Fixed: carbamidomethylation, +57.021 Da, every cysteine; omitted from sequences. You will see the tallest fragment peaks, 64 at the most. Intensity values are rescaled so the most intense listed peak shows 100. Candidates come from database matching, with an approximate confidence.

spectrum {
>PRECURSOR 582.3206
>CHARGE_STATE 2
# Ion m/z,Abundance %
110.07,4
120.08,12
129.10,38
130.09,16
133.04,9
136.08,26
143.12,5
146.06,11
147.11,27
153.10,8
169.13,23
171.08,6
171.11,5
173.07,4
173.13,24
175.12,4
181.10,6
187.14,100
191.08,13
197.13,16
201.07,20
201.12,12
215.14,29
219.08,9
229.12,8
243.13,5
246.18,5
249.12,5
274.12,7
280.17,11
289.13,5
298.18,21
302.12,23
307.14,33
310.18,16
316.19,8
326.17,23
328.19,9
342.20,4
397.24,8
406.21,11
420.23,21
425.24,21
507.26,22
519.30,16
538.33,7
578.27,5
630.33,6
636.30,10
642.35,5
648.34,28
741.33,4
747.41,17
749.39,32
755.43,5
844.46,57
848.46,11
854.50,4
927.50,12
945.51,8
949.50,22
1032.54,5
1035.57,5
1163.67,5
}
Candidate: TLTVLETCVK (near certain)
Modified residues: only the fixed ones
Molecular formula: C50H90N12O17S
Error: -0.1 ppm
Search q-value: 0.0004
Order taken from the database: T1-L2
What each peak is: a2+ at 187.14, y1-H2O+ at 129.10, y6+ at 749.39, b2+ at 215.14, y1+ at 147.11, y8+ at 949.50, y4+ at 507.26, b3-H2O+ at 298.18, y1-NH3+ at 130.09, b2-H2O+ at 197.13, y7+ at 848.46, y3+ at 406.21, y5+ at 636.30, imm. C(cam) at 133.04, b3+ at 316.19, b4-H2O+ at 397.24, y2+ at 246.18, VLE internal at 342.20

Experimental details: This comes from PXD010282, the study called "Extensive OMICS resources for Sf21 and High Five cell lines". The study covers Spodoptera frugiperda and Trichoplusia ni. Recorded for this sample: strain: Sf21; material: cells; extract: tryptic peptides, high pH reversed-phase prefractionated; method: MaxQuant Andromeda peak list, HCD FTMS. The proteins had been digested by trypsin. Peaks come from MaxQuant's processed lists, in which most multiply charged fragments are given as 1+.